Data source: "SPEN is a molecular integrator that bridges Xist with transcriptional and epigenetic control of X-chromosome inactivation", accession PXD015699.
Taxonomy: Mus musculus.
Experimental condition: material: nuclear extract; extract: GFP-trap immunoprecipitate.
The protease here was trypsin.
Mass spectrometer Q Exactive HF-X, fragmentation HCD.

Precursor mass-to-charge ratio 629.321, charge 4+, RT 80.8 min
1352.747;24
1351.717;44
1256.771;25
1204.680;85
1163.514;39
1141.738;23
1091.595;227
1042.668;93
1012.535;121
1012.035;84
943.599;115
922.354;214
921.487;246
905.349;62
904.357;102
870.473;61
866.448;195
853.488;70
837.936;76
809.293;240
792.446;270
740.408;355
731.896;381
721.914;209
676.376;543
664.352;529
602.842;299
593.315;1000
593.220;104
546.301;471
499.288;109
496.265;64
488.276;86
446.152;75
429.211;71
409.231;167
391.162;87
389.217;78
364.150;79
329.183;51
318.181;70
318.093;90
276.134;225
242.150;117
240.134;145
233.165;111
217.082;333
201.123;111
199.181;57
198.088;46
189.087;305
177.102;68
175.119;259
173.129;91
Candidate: SEFQDSDLLQFLGLEKAPSPHR (confidence 0.99)
PTMs: none
Elemental formula: C112H172N30O36
Intensity explained: 76%
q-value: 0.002
From protein: Growth/differentiation factor 3 (Gdf3, Q07104)
Protein positions: 23-44
Residues whose order the peaks leave open: S1-E2, D5-D7, G13-L14, P20-H21
Annotated peaks: 175.119 -> y1, 409.231 -> y3, 496.265 -> y4, 593.315 -> y5, 664.352 -> y6, 792.446 -> y7, 921.487 -> y8, 1091.595 -> y10, 546.301 -> y10^2, 1204.680 -> y11, 602.842 -> y11^2, 676.376 -> y12^2, 740.408 -> y13^2, 853.488 -> y15^2, 1012.035 -> y18^2, 217.082 -> b2, 364.150 -> b3, 809.293 -> b7, 1163.514 -> b10, 731.896 -> y13-NH3^2, 905.349 -> b8-NH3, 189.087 -> a2, 242.150 -> int. LQ, 276.134 -> int. FQ, 318.093 -> int. DSD, 318.181 -> int. FLG, 329.183 -> int. EKA, 389.217 -> int. LQF, 391.162 -> int. FQD, 446.152 -> int. QDSD, 1012.535 -> y18^2 13C